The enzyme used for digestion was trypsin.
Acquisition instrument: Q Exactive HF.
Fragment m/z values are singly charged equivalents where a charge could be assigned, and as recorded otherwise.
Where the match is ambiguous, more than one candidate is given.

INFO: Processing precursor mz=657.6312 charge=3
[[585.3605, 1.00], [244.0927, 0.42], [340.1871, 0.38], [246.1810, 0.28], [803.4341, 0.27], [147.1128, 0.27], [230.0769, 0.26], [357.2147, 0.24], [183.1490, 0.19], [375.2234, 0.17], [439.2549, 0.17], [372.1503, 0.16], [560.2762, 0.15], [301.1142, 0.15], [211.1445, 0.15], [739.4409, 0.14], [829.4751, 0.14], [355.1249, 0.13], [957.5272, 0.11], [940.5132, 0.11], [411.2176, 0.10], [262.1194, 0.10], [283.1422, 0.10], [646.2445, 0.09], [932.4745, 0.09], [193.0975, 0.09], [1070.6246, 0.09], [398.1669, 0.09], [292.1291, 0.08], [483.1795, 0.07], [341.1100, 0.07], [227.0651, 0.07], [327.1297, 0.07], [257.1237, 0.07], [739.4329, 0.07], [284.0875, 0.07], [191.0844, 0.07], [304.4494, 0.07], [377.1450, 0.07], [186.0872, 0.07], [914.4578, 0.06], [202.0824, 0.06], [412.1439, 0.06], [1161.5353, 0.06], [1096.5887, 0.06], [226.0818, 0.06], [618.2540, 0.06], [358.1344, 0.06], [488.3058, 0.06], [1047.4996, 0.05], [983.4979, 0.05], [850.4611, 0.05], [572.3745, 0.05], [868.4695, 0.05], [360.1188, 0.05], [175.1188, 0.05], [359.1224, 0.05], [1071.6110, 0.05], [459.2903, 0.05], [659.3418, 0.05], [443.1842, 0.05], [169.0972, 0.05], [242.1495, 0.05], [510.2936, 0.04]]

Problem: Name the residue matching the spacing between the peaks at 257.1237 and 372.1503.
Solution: Subtraction gives 115.0266, which matches the residue mass of aspartate (D) (115.0269).

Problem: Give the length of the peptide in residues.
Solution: Its length is 18 residues.

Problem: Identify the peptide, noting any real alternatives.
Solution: AANDAGYFNDEM[Oxidation]APIEVK - confident, 99%

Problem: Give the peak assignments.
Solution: y5+ 585.3605, int DAG 244.0927, int PIE 340.1871, y2+ 246.1810, y7+ 803.4341, y1+ 147.1128, int ND 230.0769, y3-H2O+ 357.2147, int PI-CO 183.1490, y3+ 375.2234, int PIEV 439.2549, b4+ 372.1503, int AND 301.1142, int PI 211.1445, b4-NH3+ 355.1249, int FN 262.1194, b7-NH3+ 646.2445, y8+ 932.4745, int AGY 292.1291, b6-NH3+ 483.1795, b3+ 257.1237, y7-CH4SO+ 739.4329, int FND 377.1450, int AN 186.0872, y8-H2O+ 914.4578, int ND-CO 202.0824, y10+ 1161.5353, int NDAG 358.1344, y4+ 488.3058, y9+ 1047.4996, y9-CH4SO+ 983.4979, y8-CH4SO+ 868.4695, b5+ 443.1842, int AP 169.0972

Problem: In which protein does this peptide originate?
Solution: 3-ketoacyl-CoA thiolase, mitochondrial (ACAA2, P42765), residues 192 to 209.

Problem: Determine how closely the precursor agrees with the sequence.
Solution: Theoretical m/z = 657.6315, thus error = -0.5 ppm.